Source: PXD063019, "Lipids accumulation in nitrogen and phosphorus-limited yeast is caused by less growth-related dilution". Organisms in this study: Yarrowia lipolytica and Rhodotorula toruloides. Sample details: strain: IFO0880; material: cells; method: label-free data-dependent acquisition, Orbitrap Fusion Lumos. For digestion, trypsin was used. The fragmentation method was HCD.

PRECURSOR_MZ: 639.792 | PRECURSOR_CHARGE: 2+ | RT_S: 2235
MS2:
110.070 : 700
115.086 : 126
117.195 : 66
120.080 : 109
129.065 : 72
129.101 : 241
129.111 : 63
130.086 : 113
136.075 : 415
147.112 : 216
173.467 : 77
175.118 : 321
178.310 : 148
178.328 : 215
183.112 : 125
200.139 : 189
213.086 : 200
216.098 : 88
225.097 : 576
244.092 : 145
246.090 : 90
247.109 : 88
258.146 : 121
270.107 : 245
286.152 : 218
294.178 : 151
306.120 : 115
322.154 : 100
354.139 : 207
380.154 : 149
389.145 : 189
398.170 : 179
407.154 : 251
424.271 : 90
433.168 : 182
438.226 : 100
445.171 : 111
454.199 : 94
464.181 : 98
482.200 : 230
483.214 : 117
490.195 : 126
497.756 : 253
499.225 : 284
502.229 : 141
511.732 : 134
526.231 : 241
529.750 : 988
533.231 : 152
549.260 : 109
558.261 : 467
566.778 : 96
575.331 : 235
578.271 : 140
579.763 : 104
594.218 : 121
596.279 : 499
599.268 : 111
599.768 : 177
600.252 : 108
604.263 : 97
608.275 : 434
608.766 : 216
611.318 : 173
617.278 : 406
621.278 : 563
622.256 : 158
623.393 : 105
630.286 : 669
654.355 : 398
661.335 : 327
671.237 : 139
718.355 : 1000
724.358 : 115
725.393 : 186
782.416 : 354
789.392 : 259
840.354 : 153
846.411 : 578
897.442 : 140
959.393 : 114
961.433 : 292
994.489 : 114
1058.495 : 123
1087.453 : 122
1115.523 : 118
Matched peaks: 136.075 = imm(Y); 175.118 = y1; 244.092 = internal-DGA; 270.107 = internal-GPD; 322.154 = y2; 433.168 = b4; 490.195 = b5; 529.750 = y10++; 549.260 = y11-H2O++; 558.261 = y11++; 654.355 = y6-CH4SO; 661.335 = y5; 718.355 = y6; 725.393 = y7-CH4SO; 782.416 = y8-CH4SO; 789.392 = y7; 846.411 = y8; 897.442 = y9-CH4SO; 961.433 = y9; 994.489 = y10-CH4SO; 1058.495 = y10; 1115.523 = y11
Proposed sequence: YGPDGAGPLEM[+15.9949]R
Chance of being right: 0.99
Chemical formula: C54H83N15O19S | Monoisotopic mass: 1277.5710 Da | Backbone bonds with an ion: 9 of 11 | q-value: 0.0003 | Source protein: Uncharacterized protein (FGENESH: predicted gene_3.498, A0A0K3CG64) | Protein positions: 183-194 | Species: Rhodotorula toruloides | Neutral mass: 1277.569 Da | Residues the ladder does not order: P8-E10